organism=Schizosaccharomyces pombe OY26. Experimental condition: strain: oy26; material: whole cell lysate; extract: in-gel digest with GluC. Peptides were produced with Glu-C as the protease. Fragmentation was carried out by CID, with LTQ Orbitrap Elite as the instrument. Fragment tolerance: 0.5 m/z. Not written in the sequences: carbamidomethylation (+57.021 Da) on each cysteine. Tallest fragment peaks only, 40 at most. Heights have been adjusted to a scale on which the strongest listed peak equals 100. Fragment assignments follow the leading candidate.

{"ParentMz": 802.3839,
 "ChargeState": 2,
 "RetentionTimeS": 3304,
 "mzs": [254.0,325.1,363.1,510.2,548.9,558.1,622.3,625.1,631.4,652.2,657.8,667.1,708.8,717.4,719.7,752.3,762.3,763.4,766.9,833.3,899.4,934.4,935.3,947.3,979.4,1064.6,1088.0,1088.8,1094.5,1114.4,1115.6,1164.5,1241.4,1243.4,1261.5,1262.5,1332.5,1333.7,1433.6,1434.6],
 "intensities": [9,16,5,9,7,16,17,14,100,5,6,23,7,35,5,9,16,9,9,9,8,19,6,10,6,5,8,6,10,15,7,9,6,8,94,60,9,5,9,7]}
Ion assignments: {"y3": 363.1, "y4": 510.2, "y5": 625.1, "y6": 762.3, "y7": 833.3, "y8": 934.4, "y10": 1164.5, "y11": 1261.5, "y11²⁺": 631.4, "y12": 1332.5, "y12²⁺": 667.1, "y13": 1433.6, "y13²⁺": 717.4, "y14²⁺": 766.9, "b10": 979.4, "b11": 1094.5, "b12": 1241.4, "y11-H2O": 1243.4, "y11-H2O²⁺": 622.3, "y12-H2O²⁺": 657.8, "b3-H2O": 254.0, "b4-H2O": 325.1, "b7-H2O": 652.2, "y6 M+1": 763.4, "y8 M+1": 935.3, "y11 M+1": 1262.5, "y12 M+1": 1333.7, "y13 M+1": 1434.6}
Match: AVTAPTETAHDFSKE (confidence 99%)
Precursor error: +0.4 ppm
Cleavages seen: 11 of 14
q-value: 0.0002
Source protein: Meiotically up-regulated protein C8C9.04 (SPAC8C9.04, O14273)
Residues: 449-463
Neutral mass: 1602.753 Da
Order not fixed by the main ion series: T6-E7, S13-E15